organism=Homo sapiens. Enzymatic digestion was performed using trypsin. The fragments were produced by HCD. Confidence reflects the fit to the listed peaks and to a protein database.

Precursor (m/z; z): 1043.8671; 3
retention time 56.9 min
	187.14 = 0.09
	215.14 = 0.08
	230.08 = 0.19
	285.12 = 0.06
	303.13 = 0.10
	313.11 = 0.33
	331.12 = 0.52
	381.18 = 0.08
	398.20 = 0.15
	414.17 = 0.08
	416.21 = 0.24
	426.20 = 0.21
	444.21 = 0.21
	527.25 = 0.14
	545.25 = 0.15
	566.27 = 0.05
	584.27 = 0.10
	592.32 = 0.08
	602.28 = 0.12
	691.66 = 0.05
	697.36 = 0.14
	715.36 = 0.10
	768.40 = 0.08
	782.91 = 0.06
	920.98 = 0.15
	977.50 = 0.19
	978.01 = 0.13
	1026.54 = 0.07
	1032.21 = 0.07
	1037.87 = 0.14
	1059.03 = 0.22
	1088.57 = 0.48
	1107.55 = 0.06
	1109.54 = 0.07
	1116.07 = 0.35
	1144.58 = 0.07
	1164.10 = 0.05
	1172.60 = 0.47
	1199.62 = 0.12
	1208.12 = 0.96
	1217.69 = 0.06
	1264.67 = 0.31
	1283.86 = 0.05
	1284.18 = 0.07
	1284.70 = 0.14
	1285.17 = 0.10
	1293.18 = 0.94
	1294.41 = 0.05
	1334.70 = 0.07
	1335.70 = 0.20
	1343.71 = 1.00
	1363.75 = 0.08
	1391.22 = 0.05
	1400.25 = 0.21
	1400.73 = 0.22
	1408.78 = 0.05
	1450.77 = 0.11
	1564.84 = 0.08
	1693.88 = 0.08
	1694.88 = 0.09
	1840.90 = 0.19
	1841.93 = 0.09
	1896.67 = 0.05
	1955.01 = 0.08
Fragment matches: y11 (1088.57), y13 +FK (1363.75), y14 +S (1450.77), y15 +N (1564.84), y15(2+) (782.91), y16 +E (1693.88), y17 +F (1840.90), y17(2+) (920.98), y18(2+) +I (977.50), y19(2+) +Y (1059.03), y20(2+) +N (1116.07), y21(2+) +L (1172.60), y22(2+) +A (1208.12), y23(2+) +L (1264.67), y24(2+) +G (1293.18), y25(2+) +T (1343.71), y26(2+) +L (1400.25), b3 +GGN[+0.9840] (230.08), b4 +T (331.12), b5 +L (444.21), b6 +T (545.25), b7 +G (602.28), b8 +L (715.36), y12-NH3 (1199.62), y20-NH3(2+) (1107.55), y21-NH3(2+) (1164.10), y24-H2O(2+) (1284.18), y25-H2O(2+) (1334.70), y26-H2O(2+) (1391.22), b4-H2O (313.11), b5-H2O (426.20), b6-H2O (527.25), b7-H2O (584.27), b8-H2O (697.36), b9-H2O (768.40), a4 (303.13), a5 (416.21), p-H2O(3+) (1037.87), int(TL-CO) (187.14), int(TL) (215.14), y16 M+1 (1694.88)
Peptide call: GGN[+0.9840]TLTGLALNYIFENSFKPEAGSRTGVSK
Chance of being right: 99%
PTMs: deamidation on N3
Theoretical neutral mass: 3128.5778 Da
From protein: Collagen alpha-1(XIV) chain (COL14A1, Q05707)
Location: 232-261
Species: Homo sapiens
Stretches of unproven order: G1-N3, F18-K19, P20-K30